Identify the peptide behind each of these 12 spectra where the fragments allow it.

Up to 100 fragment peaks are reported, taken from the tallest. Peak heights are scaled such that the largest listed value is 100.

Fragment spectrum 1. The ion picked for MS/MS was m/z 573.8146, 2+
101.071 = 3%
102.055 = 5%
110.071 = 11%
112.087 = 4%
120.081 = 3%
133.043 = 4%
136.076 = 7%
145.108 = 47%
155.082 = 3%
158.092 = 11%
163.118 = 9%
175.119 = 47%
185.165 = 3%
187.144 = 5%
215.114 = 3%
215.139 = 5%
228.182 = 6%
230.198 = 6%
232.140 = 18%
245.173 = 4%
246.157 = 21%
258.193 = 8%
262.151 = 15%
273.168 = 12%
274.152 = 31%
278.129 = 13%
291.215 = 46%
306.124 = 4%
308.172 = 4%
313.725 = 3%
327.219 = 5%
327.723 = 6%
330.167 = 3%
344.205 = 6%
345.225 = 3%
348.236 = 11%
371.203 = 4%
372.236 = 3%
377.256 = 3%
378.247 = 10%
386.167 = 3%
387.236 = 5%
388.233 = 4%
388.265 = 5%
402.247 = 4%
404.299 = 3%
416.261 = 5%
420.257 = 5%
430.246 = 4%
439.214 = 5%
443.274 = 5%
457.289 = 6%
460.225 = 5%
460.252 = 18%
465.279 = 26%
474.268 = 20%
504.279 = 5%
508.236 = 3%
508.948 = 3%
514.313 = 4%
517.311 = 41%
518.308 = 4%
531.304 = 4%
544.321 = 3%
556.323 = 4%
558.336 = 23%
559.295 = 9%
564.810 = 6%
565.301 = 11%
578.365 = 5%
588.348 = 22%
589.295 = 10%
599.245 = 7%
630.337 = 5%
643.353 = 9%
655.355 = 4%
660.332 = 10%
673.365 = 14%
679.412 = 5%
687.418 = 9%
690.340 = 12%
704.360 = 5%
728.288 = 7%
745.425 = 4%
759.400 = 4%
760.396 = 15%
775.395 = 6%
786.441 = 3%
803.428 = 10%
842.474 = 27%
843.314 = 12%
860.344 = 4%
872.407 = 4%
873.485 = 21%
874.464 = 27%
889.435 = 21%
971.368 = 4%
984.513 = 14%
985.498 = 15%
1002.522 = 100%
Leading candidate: (itraq4)-ELSDAVNVR
Probability: 0.90
Molecular formula: C45[13C]3H83N14[15N]O17
Source protein: Tax1-binding protein 1 homolog (Tax1bp1, Q3UKC1)
Annotated peaks: 102.055 imm E, 112.087 imm R-NH3, 145.108 cleaved tag, 158.092 y1-NH3, 175.119 y1, 246.157 a1, 274.152 b1, 371.203 y3-NH3, 387.236 b2, 388.233 y3, 474.268 b3, 558.336 y5, 564.810 precursor-H2O++, 565.301 precursor-NH3++, 589.295 b4, 655.355 y6-H2O, 660.332 b5, 673.365 y6, 759.400 b6, 760.396 y7, 873.485 y8

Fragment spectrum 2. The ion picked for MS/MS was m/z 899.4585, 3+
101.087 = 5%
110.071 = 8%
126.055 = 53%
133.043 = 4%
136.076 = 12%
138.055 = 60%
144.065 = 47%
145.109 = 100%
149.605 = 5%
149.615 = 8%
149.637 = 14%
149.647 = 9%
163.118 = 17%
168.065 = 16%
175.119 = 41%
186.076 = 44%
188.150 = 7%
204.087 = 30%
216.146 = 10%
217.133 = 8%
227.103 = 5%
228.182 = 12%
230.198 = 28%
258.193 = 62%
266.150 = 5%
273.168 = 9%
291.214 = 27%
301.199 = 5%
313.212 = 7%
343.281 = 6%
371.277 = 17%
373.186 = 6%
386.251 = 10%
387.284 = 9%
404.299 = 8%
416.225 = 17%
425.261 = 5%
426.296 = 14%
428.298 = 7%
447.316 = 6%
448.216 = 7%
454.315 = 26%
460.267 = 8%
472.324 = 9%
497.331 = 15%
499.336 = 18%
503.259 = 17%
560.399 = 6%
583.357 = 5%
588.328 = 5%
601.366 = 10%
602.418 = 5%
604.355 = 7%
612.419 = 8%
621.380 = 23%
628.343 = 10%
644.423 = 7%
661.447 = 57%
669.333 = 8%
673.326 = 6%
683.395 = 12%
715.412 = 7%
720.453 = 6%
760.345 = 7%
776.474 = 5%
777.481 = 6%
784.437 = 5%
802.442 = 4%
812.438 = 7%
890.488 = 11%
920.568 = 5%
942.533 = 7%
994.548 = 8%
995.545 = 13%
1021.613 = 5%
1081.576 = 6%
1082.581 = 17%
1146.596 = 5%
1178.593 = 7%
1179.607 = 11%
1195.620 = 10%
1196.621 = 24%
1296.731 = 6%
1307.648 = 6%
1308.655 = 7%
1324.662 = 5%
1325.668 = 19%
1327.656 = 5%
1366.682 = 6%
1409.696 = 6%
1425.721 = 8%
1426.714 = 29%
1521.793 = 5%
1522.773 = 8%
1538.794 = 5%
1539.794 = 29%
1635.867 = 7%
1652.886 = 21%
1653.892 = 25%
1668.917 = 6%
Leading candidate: unassigned

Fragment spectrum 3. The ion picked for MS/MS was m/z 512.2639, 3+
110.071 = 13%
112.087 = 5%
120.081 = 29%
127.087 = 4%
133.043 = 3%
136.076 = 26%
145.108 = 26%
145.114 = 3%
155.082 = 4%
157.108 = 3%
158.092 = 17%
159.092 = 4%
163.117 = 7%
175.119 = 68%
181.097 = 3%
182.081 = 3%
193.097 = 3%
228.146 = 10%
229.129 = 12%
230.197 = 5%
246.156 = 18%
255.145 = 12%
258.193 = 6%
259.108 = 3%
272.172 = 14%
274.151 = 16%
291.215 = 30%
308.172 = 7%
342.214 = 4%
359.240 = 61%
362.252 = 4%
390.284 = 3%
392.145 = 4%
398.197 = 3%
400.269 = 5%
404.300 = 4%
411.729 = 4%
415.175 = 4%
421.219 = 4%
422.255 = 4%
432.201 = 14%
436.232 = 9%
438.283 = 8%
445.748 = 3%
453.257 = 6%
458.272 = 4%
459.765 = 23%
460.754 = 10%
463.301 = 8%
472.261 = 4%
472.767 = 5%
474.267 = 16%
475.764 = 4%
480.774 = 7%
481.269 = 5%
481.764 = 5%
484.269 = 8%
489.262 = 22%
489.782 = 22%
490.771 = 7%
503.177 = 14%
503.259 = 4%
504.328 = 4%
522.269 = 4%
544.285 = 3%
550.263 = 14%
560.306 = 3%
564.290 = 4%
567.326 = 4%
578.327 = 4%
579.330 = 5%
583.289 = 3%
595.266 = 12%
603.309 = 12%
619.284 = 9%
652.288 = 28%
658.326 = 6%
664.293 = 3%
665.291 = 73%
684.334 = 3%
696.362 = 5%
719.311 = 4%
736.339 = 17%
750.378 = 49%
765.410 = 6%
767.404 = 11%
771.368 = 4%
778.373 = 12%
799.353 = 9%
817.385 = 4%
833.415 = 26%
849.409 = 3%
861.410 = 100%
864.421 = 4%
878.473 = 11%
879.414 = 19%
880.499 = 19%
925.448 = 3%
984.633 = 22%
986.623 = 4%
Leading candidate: not identified

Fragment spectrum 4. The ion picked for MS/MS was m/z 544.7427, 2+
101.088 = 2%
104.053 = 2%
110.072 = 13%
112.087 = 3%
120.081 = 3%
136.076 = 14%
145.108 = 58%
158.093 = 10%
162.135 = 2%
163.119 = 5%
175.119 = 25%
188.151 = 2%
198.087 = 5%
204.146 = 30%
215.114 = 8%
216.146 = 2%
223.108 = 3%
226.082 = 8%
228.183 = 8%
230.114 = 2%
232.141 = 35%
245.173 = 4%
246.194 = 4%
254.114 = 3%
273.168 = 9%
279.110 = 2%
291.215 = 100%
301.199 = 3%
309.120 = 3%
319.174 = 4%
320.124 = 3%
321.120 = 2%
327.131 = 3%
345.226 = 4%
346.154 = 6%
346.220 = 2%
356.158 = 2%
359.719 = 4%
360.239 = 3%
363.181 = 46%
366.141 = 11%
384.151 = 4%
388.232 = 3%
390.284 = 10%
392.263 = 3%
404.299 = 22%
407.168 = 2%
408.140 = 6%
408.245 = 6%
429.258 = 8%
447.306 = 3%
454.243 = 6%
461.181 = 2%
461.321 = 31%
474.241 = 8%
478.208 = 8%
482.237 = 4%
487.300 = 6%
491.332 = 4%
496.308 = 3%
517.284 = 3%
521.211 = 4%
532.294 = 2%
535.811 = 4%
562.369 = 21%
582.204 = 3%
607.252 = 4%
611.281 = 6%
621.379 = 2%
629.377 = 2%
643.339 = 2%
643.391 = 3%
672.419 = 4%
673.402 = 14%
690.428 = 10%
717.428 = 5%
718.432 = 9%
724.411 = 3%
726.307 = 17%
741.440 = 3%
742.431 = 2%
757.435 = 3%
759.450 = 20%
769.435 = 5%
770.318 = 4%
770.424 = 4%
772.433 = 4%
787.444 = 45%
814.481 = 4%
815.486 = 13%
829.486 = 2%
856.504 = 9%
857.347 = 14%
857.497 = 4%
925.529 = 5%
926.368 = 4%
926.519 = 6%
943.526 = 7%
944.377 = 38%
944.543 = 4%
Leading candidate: unknown

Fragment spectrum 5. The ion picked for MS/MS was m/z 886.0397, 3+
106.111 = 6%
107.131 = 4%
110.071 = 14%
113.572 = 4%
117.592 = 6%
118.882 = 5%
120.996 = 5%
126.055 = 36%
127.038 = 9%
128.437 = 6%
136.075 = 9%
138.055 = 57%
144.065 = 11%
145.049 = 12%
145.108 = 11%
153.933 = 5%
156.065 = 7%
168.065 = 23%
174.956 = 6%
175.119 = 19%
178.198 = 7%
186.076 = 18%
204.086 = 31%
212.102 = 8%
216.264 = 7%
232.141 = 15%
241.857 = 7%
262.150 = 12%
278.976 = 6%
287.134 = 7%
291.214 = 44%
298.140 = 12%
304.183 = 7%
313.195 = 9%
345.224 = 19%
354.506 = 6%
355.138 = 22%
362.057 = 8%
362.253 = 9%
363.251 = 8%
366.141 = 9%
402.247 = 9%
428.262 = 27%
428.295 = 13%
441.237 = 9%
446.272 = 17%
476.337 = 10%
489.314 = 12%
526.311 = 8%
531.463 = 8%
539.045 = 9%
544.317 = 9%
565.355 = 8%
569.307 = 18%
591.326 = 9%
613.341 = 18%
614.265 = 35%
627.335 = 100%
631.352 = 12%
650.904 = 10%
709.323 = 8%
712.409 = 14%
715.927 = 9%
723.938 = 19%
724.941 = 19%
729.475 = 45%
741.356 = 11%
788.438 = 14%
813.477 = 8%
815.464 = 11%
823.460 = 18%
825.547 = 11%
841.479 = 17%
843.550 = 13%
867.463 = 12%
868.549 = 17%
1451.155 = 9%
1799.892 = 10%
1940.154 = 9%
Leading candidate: no reliable match

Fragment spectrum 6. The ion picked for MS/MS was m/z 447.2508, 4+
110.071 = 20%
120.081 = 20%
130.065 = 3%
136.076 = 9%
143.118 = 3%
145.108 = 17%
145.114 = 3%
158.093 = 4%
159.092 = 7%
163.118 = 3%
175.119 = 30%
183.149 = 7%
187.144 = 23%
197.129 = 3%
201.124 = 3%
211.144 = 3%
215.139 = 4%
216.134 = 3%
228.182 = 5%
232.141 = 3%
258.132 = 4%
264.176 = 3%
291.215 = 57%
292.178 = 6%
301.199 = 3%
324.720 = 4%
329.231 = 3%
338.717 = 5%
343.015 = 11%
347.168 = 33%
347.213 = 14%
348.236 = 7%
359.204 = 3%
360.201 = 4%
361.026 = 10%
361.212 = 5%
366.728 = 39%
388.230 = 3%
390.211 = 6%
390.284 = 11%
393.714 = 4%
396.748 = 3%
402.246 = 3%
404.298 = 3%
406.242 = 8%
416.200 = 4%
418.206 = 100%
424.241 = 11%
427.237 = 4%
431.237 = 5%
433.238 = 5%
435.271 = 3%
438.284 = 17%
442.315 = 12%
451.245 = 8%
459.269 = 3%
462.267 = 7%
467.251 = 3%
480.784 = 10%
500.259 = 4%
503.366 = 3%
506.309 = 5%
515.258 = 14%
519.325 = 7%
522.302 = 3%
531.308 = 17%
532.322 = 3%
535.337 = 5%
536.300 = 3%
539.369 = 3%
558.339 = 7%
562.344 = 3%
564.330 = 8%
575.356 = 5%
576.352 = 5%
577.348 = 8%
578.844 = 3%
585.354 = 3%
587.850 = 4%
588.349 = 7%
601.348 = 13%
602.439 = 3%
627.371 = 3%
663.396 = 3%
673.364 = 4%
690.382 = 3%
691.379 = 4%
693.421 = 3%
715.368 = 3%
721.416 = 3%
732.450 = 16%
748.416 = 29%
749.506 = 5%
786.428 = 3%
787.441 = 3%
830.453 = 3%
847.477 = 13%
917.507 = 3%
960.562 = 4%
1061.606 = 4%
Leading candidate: unknown

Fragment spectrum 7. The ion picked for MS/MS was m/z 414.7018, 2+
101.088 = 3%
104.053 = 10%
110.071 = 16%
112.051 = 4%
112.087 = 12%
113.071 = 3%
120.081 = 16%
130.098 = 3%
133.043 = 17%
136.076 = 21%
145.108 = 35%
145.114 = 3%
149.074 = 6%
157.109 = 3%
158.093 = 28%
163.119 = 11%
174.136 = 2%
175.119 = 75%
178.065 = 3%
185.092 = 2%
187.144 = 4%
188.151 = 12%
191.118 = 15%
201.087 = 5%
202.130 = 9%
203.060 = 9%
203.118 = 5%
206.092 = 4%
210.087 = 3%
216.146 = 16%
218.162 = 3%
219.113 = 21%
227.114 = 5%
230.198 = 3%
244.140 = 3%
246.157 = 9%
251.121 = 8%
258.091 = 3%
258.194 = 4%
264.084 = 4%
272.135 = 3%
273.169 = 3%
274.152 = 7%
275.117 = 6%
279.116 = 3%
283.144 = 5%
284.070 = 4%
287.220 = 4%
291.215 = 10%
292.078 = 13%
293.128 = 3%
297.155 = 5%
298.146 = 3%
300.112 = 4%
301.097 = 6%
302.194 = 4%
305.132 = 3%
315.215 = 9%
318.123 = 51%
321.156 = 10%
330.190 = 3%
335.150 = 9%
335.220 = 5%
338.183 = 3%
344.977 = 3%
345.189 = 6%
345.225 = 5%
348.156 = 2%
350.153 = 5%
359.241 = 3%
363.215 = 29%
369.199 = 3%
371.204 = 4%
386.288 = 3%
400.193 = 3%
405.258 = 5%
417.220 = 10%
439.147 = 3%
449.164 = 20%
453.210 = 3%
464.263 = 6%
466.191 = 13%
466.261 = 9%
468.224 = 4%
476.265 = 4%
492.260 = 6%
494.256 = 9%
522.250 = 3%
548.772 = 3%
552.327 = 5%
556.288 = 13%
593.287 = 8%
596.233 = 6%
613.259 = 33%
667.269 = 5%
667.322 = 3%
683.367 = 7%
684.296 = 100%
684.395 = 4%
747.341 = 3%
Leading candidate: unassigned

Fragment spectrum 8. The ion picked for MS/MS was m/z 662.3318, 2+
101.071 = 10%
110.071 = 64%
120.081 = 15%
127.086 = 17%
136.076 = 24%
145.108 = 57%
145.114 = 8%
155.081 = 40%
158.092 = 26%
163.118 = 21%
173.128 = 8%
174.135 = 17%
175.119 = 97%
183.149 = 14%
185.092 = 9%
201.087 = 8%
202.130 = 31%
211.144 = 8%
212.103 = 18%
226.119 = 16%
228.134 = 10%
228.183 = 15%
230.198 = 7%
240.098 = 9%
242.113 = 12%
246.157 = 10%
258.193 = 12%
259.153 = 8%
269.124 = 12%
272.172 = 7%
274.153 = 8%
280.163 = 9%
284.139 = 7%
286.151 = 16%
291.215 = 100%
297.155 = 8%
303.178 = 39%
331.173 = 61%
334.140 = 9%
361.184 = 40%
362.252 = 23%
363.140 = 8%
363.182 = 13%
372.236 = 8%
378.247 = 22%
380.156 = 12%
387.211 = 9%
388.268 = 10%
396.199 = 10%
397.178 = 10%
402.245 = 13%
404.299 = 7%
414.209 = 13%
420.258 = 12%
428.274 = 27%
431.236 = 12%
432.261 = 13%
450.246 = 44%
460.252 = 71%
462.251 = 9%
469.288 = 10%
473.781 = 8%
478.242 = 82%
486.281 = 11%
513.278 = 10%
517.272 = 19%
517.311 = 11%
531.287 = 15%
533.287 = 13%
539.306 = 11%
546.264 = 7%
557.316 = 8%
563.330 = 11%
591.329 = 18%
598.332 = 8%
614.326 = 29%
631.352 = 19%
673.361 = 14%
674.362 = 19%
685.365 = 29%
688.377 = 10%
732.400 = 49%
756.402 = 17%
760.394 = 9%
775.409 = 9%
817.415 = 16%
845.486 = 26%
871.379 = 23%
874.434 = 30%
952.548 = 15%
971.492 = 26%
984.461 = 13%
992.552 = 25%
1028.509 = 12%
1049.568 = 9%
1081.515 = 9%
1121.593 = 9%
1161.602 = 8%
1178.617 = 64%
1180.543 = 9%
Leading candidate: no confident match

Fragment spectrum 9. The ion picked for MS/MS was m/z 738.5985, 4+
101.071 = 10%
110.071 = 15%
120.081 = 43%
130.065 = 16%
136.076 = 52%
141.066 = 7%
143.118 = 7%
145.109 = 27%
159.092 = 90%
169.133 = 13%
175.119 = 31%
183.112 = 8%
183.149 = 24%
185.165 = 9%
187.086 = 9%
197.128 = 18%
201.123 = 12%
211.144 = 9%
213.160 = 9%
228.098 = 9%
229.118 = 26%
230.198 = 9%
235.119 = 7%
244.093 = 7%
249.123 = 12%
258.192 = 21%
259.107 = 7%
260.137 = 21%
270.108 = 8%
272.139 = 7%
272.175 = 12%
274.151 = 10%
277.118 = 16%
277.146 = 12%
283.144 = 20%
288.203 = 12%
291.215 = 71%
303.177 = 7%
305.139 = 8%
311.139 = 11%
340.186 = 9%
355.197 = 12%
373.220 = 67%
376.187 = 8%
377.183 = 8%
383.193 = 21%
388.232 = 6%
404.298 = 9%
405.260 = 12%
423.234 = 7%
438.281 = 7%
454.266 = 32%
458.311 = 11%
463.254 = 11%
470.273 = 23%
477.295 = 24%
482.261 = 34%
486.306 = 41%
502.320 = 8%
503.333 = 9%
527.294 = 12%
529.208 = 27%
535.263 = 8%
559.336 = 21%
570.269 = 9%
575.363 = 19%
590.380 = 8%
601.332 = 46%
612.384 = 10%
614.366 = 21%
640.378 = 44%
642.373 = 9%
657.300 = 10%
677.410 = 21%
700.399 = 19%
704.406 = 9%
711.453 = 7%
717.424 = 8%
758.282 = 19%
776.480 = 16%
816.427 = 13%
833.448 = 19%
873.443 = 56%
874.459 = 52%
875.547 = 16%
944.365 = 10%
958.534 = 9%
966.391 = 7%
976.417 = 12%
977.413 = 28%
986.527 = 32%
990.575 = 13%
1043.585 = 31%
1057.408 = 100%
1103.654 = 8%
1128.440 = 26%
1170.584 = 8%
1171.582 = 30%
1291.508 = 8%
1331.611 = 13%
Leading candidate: no peptide assigned

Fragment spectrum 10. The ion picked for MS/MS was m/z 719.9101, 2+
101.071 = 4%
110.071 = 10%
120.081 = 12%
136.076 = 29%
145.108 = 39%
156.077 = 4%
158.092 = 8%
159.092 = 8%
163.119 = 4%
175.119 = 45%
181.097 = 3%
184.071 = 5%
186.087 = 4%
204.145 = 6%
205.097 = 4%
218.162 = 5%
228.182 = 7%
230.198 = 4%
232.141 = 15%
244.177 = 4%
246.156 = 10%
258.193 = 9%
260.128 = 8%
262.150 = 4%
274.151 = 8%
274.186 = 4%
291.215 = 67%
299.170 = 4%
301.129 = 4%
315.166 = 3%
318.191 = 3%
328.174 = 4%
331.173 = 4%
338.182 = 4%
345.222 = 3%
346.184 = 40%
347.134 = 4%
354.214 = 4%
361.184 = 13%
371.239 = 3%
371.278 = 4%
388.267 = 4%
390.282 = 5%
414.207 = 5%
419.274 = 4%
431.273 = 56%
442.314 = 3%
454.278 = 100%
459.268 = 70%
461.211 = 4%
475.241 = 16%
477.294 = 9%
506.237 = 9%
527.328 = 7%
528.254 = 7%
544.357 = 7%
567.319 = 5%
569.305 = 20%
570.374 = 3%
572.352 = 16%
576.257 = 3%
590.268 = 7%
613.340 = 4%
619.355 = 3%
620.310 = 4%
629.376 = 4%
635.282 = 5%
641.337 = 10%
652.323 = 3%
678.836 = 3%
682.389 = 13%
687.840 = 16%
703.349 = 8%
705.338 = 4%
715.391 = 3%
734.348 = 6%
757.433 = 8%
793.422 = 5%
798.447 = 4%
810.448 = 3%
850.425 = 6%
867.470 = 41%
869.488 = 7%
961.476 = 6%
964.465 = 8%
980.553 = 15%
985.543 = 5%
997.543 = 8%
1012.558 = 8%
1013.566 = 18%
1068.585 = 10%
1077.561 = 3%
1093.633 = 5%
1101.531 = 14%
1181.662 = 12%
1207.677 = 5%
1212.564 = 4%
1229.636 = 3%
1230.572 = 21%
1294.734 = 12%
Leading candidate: unassigned

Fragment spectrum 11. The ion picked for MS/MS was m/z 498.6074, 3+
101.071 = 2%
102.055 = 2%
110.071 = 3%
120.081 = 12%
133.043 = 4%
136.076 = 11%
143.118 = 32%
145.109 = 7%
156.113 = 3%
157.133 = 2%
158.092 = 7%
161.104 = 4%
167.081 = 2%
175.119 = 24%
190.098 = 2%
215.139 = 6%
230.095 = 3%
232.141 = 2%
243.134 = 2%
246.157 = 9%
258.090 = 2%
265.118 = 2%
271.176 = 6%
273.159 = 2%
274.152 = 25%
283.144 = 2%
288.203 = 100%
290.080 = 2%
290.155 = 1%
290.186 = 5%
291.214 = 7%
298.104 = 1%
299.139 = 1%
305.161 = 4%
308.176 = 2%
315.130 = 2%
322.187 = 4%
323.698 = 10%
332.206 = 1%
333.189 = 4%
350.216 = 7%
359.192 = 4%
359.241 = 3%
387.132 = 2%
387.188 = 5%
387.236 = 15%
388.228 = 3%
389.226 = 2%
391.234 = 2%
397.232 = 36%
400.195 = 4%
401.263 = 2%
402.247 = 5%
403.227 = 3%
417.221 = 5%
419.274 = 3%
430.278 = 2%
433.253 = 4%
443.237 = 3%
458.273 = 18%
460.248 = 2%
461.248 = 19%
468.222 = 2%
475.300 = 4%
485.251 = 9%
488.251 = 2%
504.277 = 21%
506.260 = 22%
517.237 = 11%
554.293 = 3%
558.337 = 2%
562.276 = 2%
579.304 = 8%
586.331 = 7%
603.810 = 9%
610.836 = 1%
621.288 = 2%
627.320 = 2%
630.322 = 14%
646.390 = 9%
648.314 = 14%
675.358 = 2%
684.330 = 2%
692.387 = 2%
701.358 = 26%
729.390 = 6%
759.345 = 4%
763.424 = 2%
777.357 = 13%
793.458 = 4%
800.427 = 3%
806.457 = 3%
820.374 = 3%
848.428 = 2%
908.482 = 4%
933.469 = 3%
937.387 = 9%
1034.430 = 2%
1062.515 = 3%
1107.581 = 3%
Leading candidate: no confident match

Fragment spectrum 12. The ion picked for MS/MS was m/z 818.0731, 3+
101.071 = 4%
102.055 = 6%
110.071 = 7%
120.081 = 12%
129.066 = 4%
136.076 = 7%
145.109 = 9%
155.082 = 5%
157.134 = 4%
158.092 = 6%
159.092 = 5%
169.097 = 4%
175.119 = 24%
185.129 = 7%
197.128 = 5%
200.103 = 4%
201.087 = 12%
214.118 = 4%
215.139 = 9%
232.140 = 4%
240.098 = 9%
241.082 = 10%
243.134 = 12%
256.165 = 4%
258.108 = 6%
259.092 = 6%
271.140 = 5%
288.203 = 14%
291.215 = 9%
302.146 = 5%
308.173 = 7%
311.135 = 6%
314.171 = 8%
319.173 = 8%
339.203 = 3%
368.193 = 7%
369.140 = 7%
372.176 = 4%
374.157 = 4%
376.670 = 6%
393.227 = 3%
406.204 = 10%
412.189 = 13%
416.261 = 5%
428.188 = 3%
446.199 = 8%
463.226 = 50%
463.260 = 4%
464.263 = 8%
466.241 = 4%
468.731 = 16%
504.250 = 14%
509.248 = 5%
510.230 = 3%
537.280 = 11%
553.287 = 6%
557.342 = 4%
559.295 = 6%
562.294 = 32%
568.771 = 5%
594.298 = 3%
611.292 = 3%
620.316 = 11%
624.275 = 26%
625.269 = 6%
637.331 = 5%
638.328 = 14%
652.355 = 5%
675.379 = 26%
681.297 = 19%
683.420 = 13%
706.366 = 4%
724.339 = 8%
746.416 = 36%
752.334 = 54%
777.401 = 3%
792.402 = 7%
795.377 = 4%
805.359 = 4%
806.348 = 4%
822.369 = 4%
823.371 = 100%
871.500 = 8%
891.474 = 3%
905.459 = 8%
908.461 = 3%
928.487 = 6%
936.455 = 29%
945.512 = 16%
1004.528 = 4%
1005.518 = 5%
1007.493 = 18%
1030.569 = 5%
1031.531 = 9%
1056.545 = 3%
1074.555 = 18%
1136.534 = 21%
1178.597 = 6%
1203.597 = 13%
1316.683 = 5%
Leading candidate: no confident match

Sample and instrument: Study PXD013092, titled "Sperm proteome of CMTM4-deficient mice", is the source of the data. The biological material was derived from Mus musculus. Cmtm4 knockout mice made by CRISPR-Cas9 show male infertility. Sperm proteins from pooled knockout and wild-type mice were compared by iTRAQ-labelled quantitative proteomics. Sample details: material: sperm; itraq mix: Cmtm4 knockout and wild type. Digest: trypsin. What were the spectra measured on? Q Exactive.